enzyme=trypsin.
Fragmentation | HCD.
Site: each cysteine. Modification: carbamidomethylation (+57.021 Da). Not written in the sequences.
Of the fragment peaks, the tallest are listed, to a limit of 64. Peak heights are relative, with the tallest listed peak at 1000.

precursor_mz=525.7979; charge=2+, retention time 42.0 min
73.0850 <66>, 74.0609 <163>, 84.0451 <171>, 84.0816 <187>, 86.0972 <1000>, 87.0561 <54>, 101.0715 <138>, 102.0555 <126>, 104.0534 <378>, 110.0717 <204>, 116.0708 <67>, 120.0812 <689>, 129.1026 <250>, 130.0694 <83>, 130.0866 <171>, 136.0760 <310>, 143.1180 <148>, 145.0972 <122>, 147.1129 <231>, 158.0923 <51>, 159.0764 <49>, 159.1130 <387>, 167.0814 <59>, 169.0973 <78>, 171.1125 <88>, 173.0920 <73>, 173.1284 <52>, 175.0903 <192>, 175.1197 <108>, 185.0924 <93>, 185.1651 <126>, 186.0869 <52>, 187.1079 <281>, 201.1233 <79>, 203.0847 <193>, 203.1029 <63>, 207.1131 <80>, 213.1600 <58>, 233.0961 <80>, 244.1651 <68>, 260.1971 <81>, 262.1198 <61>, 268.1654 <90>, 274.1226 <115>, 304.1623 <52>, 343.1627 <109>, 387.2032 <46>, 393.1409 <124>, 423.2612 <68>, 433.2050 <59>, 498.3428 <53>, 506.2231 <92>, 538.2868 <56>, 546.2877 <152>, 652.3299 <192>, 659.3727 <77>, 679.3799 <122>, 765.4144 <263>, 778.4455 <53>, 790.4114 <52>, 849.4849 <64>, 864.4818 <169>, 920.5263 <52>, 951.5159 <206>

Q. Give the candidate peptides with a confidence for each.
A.
- VSVLNDYIK (prob. 99%)

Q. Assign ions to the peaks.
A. 84.0816 is immonium K-NH3, 86.0972 is immonium L/I, 87.0561 is immonium N, 129.1026 is y1-H2O, 130.0866 is y1-NH3, 136.0760 is immonium Y, 147.1129 is y1, 159.1130 is a2, 169.0973 is b2-H2O, 187.1079 is b2, 260.1971 is y2, 268.1654 is b3-H2O, 343.1627 is int. LND, 393.1409 is int. NDY, 423.2612 is y3, 506.2231 is int. LNDY, 538.2868 is y4, 652.3299 is y5, 765.4144 is y6, 864.4818 is y7, 951.5159 is y8
Probable co-eluting peptide: MAAVSFANLK (2+), giving 203.0847 is b2, 274.1226 is b3, 679.3799 is y6, 778.4455 is y7, 849.4849 is y8, 920.5263 is y9